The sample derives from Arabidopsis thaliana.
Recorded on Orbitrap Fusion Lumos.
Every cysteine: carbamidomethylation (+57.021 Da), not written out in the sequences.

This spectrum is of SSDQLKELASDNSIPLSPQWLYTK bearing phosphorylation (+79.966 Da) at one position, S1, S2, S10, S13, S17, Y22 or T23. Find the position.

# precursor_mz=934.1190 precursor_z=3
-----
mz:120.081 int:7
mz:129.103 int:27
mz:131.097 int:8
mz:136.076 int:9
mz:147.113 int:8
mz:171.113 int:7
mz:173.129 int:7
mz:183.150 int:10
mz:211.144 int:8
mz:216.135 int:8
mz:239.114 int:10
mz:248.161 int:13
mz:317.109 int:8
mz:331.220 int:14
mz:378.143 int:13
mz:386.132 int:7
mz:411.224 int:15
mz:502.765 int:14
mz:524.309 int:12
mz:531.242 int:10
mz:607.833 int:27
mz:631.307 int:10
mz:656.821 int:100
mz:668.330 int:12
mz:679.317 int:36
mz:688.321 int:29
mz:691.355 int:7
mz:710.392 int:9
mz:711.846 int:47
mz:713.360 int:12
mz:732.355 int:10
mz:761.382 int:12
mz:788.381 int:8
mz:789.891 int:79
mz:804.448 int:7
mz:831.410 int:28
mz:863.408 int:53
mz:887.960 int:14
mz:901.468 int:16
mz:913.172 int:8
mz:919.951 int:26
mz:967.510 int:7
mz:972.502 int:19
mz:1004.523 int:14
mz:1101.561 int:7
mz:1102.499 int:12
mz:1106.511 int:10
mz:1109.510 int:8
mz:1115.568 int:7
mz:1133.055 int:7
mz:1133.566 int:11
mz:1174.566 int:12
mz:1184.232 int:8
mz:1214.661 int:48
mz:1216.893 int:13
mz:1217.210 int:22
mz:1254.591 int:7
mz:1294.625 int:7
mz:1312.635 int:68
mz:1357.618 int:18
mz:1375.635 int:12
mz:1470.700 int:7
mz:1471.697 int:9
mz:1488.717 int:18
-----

The site is S17, and the peptide is written SSDQLKELASDNSIPLS[+79.9663]PQWLYTK. Agreement with y10^2 at 656.821, b13^2 at 688.321 and y10 at 1312.635 is found for S17 but not for S13. y3 at 411.224, y4 at 524.309 and y5 at 710.392: consistent with S17, not with Y22. y2 at 248.161, y3 at 411.224 and y4 at 524.309 can be matched with the modification on S17, but not with it on T23.

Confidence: 99%
Identified fragments: 656.821 y10^2, 1312.635 y10, 1214.661 y10-98, 679.317 b13-18^2, 688.321 b13^2, 607.833 y10-98^2, 129.103 y1-18, 972.502 b9, 1488.717 b14, 1357.618 b13-18, 901.468 b8, 411.224 y3, 502.765 y8-98^2, 1004.523 y8-98, 248.161 y2, 378.143 internal PLS[+79.9663], 524.309 y4, 1174.566 b11, 1375.635 b13, 713.360 y11^2, 1102.499 y8, 183.150 internal IP-28, 531.242 b5, 136.076 imm. Y, 710.392 y5, 1471.697 b14-17, 788.381 b7, 147.113 y1, 211.144 internal IP, 317.109 internal SDN, 1470.700 b14-18, 1294.625 y10-18